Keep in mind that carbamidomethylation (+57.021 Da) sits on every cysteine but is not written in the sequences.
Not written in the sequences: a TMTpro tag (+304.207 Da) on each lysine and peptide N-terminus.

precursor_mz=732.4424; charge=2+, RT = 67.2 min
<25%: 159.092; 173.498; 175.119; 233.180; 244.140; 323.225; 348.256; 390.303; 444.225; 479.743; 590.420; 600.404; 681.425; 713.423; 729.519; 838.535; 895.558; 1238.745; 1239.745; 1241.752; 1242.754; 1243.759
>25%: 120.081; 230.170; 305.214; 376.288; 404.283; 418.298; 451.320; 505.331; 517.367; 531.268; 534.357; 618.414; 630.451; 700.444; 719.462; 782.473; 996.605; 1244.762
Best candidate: VTITFM(ox)K
Probability: 98%
Chemical formula: C55[13C]14H116N10[15N]4O17S; Monoisotopic mass: 1462.8715 Da; Precursor error: -0.8 ppm; Bonds covered: 5 of 6
Peak labels: 700.444 [p-CH4SO++], 404.283 [b1+], 376.288 [a1+], 451.320 [y1+], 305.214 [whole tag], 120.081 [imm. F], 505.331 [b2+], 782.473 [y4-CH4SO+], 719.462 [b4+], 618.414 [b3+], 996.605 [y6-CH4SO+], 534.357 [y2-CH4SO+], 681.425 [y3-CH4SO+], 600.404 [b3-H2O+], 590.420 [a3+], 895.558 [y5-CH4SO+]

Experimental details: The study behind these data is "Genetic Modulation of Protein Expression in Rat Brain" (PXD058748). The sample was sourced from Rattus norvegicus. Conditions of this sample: material: whole brain. Enzyme: trypsin. Note that the data were acquired on Orbitrap Fusion with HCD fragmentation.